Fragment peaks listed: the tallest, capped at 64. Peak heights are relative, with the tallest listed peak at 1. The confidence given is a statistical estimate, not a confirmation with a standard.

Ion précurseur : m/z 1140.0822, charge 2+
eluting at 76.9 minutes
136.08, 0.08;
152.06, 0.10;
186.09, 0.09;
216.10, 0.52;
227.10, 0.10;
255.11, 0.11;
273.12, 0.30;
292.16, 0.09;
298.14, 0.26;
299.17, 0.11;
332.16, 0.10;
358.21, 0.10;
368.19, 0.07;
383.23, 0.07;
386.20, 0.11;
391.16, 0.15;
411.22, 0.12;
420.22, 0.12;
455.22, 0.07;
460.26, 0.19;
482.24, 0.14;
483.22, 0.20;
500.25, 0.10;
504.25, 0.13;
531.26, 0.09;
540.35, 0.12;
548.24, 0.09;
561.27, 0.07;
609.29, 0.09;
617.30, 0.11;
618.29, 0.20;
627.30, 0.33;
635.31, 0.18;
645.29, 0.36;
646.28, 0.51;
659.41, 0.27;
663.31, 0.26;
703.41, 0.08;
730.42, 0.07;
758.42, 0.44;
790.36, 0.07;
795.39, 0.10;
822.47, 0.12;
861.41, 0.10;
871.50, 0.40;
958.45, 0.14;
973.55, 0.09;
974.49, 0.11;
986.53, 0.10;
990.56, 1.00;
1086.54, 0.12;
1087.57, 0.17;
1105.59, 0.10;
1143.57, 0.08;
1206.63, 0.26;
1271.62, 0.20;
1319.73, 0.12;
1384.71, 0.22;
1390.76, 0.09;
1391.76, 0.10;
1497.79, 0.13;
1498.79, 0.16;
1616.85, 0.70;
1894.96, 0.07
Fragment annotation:
ion	m/z
imm(Y)	136.08
internal GQ	186.09
b2	216.10
internal PE	227.10
b3-H2O	255.11
b3	273.12
internal YK	292.16
internal PEA	298.14
internal GQI	299.17
internal PAY	332.16
a4	358.21
b4-H2O	368.19
b4	386.20
internal PEAI	411.22
internal AYKG	420.22
internal PAYK	460.26
b6-H2O	482.24
b6-NH3	483.22
b6	500.25
internal PEAITD	627.30
a7	635.31
b7-NH3	646.28
y6	659.41
b7	663.31
y7	822.47
y9	990.56
y10-H2O	1087.57
y10	1105.59
y11	1206.63
y12	1319.73
y13	1390.76
y13 13C	1391.76
y15	1616.85
Call: NTGLGGYPEAITDPAYKGQILT
ID confidence: 0.99
Modified residues: none; Chemical formula: C102H159N25O34; Calculated monoisotopic mass: 2278.1481 Da; Bond coverage: 12 of 21; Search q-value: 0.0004; Protein match: Carbamoyl-phosphate synthase [ammonia], mitochondrial (CPS1, P31327); Protein positions: 74-95; Observed mass: 2278.150 Da; Order taken from the database: N1-T2, P8-E9, P14-A15, K17-T22

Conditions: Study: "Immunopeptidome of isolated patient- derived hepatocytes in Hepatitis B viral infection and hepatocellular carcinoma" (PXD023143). Sample origin: Homo sapiens. The study maps HLA class I peptides presented by primary hepatocytes isolated from liver tissue of patients with HBV infection and/or hepatocellular carcinoma, to find HBV-derived and tumour-associated antigen peptides for immunotherapy. Hepatocytes from tumour-free and tumour tissues were isolated without perfusion, HLA-I complexes were immunoprecipitated, and the eluted peptides were identified by LC-MS/MS. Sample conditions: extract: HLA-I bound peptides (immunoprecipitation). Undigested sample; no protease applied. Mass spectrometer Orbitrap Fusion Lumos, fragmentation HCD.